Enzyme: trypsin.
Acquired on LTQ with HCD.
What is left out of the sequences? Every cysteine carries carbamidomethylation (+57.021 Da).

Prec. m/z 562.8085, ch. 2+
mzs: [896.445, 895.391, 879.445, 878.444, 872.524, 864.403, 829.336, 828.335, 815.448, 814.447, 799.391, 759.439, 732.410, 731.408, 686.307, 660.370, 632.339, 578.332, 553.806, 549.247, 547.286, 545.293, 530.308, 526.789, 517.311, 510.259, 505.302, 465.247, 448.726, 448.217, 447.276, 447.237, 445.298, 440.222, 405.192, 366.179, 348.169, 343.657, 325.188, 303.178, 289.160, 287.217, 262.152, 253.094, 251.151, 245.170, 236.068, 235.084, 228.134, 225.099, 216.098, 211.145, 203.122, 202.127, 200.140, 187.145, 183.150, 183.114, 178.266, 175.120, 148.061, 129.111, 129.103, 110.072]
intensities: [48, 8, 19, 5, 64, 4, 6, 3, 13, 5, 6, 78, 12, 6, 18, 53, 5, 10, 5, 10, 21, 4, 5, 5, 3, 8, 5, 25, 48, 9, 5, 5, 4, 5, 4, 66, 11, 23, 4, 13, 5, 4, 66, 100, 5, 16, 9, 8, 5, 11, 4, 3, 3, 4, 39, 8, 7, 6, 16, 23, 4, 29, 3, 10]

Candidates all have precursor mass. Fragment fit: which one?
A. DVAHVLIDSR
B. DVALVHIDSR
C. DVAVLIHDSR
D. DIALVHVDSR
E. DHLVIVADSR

E, which is DHLVIVADSR. Match counts for b and y ions: 3 for A, 3 for B, 3 for C, 4 for D and 11 for E.

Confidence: confident
Assignments: {"110.072": "immonium H", "175.120": "y1", "225.099": "a2", "235.084": "b2-H2O", "251.151": "internal HL", "253.094": "b2", "262.152": "y2", "348.169": "b3-H2O", "366.179": "b3", "447.237": "b4-H2O", "448.217": "y4", "465.247": "b4", "547.286": "y5", "553.806": "parent-H2O^2", "578.332": "b5", "660.370": "y6", "759.439": "y7", "872.524": "y8"}
Another precursor seems to contribute: NLPLHMDGAR, 2+, precursor 562.29. Ions: b2 228.134, y3 303.178, b3 325.188, y5 549.247, y6 686.307, y7 799.391, y8 896.445